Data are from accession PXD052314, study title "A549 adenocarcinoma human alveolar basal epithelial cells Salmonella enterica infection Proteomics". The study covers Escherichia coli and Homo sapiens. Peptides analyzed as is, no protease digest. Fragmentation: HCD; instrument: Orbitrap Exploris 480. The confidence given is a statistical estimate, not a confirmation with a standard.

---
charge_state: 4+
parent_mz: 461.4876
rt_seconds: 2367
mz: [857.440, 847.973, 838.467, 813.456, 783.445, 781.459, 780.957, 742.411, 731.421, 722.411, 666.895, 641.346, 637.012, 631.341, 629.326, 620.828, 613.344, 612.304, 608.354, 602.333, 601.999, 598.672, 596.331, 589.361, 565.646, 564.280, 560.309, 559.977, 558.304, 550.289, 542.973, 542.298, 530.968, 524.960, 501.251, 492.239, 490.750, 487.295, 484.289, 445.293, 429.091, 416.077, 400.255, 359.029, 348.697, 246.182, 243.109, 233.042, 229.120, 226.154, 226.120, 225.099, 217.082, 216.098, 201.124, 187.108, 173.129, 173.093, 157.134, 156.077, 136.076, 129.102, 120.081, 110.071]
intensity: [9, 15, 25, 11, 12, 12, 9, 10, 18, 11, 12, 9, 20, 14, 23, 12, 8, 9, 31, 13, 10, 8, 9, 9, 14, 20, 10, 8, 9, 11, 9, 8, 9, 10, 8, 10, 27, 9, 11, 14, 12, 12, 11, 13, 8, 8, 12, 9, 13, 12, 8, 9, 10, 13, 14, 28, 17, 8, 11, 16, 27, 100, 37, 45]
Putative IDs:
#1 SHDIHTPVNMQVLKSH	very likely
Mods: none; Chemical formula: C79H127N25O24S; Error: +0.3 ppm; Explained intensity: 12%; Bond coverage: 5 of 15; Source protein: Zinc finger CCCH-type antiviral protein 1-like (ZC3HAV1L, Q96H79); Organism: Homo sapiens
Assignments: 110.07 [imm H]; 156.08 [y1]; 225.10 [b2]; 243.11 [y2]; 484.29 [y4]; 492.24 [b9-H2O++]; 501.25 [b9++]